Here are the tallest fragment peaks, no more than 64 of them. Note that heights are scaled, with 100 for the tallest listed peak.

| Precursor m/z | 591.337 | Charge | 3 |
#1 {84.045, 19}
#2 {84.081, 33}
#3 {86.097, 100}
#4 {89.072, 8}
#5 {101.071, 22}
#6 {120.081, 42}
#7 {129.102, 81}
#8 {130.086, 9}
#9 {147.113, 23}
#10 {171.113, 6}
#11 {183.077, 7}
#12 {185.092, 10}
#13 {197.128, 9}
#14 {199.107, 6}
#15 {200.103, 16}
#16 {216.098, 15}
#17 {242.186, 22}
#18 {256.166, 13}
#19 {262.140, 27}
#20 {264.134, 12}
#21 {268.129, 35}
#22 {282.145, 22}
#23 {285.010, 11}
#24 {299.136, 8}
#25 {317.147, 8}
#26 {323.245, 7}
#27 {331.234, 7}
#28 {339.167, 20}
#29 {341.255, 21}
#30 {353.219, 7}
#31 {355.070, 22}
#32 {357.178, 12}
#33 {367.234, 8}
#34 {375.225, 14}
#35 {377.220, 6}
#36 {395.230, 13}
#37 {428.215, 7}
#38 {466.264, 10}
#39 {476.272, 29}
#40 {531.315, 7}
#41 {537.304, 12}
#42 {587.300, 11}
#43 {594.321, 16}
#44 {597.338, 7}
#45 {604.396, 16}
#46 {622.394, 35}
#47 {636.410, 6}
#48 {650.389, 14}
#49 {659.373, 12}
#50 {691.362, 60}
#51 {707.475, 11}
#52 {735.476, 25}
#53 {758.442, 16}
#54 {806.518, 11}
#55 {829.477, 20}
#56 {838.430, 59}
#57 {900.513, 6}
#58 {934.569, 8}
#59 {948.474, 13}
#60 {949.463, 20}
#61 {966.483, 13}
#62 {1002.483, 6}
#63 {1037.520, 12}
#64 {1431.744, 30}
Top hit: LKVPPSIAQFSQTLDK (high, 99%)
Molecular formula: C81H134N20O24
Share of listed intensity explained: 74%
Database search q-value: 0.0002
Neutral mass: 1770.989 Da
Residues the ladder does not order: L1-K2, P4-S6, S11-Q12
What each peak is:
imm Q-NH3	84.045
imm K-NH3	84.081
imm L/I	86.097
imm Q	101.071
imm F	120.081
y1-H2O	129.102
y1-NH3	130.086
y1	147.113
int. PS	185.092
int. VP	197.128
int. AQ	200.103
int. SQ	216.098
b2	242.186
y2	262.140
int. PPS-H2O	264.134
int. PPS	282.145
int. SQT-H2O	299.136
int. SQT	317.147
b3-H2O	323.245
b3	341.255
y3	375.225
int. PPSI	395.230
int. PPSIA	466.264
y4	476.272
y5-NH3	587.300
int. PPSIAQ	594.321
b6	622.394
y6	691.362
b7	735.476
b8	806.518
y7	838.430
b9	934.569
y8-H2O	948.474
y8-NH3	949.463
y8	966.483
y9	1037.520
y13	1431.744

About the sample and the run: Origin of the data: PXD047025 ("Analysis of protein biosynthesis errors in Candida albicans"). The sample derives from Candida albicans. The sample was digested using trypsin. Instrument used: Q Exactive.